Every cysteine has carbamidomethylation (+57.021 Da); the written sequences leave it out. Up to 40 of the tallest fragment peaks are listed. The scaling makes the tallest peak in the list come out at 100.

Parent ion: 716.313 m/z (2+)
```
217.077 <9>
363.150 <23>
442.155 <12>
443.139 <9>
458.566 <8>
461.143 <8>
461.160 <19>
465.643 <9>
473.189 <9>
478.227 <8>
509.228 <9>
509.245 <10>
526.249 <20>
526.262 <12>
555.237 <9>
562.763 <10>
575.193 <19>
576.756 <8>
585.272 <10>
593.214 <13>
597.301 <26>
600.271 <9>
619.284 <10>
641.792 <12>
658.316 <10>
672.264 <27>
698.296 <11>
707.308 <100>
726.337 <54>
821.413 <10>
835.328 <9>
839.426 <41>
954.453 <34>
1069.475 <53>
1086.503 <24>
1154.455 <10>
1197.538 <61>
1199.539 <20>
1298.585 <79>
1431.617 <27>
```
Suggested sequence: KNGPEAEIDDQTD 0.99
Mods: none; Chemical formula: C57H90N16O27; Bond coverage: 8 of 12; Protein match: UPF0339 protein CC_2965 (CC_2965, Q9A478); Location: 47-59; Observed mass: 1430.611 Da; Order not fixed by the main ion series: K1-E5
Ion assignments:
y3 363.150
y7 835.328
b5 526.262
b6 597.301
b7 726.337
b8 839.426
b9 954.453
b10 1069.475
b11 1197.538
b12 1298.585
y5-H2O 575.193
b5-NH3 509.228
b8-H2O 821.413
p-H2O(2+) 707.308
p 1431.617
int(EIDD) 473.189

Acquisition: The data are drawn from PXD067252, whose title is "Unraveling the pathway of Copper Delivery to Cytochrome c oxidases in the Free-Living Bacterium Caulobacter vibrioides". The material is from Caulobacter vibrioides NA1000. Recorded for this sample: strain: NA1000; material: whole cells. The proteins were cleaved with trypsin. These spectra were measured on timsTOF Pro.